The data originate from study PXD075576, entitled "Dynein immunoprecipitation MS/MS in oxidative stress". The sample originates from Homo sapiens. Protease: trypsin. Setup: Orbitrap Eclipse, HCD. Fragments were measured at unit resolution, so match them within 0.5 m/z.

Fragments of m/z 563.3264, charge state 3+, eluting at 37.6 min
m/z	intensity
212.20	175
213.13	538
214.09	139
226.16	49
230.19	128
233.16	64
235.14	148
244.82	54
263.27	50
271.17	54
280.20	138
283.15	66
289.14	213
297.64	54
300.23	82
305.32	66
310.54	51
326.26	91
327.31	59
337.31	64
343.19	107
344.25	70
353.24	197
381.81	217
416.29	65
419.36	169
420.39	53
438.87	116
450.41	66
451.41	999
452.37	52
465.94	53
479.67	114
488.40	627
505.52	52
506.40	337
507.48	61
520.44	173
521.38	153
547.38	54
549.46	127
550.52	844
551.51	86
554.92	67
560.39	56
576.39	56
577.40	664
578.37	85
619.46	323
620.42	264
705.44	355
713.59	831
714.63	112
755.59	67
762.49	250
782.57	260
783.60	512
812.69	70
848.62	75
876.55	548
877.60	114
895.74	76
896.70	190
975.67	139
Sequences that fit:
1. (+304.21)-NSAQGNVYVK(+304.21) (0.99)
Mods: a TMTpro tag on the N-terminus and a TMTpro tag on K10 | Mass error: +1.4 ppm | Explained intensity: 61% | Bond coverage: 9 of 9 | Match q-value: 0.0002
Fragment ions:
mz,ion
451.41,y1
550.52,y2
713.59,y3
577.40,b3
488.40,b7^2 or b2-18
876.55,b6
705.44,b4
506.40,b2
619.46,b9^2
762.49,b5
381.81,b5^2
353.24,b4^2
419.36,b1
975.67,b7
549.46,a3
438.87,b6^2
877.60,b6 M+1
714.63,y3 M+1
551.51,y2 M+1
578.37,b3 M+1
812.69,y4
507.48,b2 M+1
560.39,b3-17
420.39,b1 M+1
452.37,y1 M+1